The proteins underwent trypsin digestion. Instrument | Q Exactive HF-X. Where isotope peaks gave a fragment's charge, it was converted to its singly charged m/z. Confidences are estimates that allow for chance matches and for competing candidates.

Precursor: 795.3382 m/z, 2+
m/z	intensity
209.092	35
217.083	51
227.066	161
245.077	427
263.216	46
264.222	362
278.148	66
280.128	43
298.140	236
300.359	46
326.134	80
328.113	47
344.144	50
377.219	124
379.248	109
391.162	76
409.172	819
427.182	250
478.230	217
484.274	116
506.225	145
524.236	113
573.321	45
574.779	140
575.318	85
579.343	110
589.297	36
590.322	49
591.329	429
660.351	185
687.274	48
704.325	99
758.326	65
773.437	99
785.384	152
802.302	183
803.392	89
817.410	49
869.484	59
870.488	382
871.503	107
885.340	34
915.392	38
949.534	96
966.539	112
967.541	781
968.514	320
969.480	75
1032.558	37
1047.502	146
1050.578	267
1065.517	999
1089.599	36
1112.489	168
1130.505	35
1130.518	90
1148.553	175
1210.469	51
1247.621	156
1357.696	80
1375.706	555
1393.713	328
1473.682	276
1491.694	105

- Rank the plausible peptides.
  EDVT(ph)PPLS(ph)PDDLK(+4)
How sure: 99%
Other candidates: none

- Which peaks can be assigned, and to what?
  1065.517 [y(9)], 967.541 [y(9)-H3PO4], 591.329 [y(5)], 245.077 [b(2)], 870.488 [y(8)-H3PO4], 264.222 [y(2)], 427.182 [b(4)-H3PO4], 660.351 [y(6)-H3PO4], 1148.553 [y(10)-H3PO4], 227.066 [b(2)-H2O], 1247.621 [y(11)-H3PO4], 1047.502 [y(9)-H2O], 574.779 [y(10)-H3PO4^2+], 484.274 [y(9)-H3PO4^2+], 524.236 [b(5)-H3PO4], 379.248 [y(3)], 773.437 [y(7)-H3PO4], 326.134 [b(3)-H2O], 758.326 [y(6)], 217.083 [a(2)], 344.144 [b(3)], 687.274 [int. PPLS(ph)PD], 328.113 [int. PDD], 573.321 [y(5)-H2O]

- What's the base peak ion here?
  The ion y(9) accounts for m/z 1065.517: the last 9 residues (PPLSPDDLK), charge 1+.

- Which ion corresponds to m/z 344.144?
  What appears at m/z 344.144 is b(3), namely the first 3 residues (EDV), charge 1+.

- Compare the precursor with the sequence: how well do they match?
  Referenced to the computed m/z of 795.3379, the error is +0.4 ppm.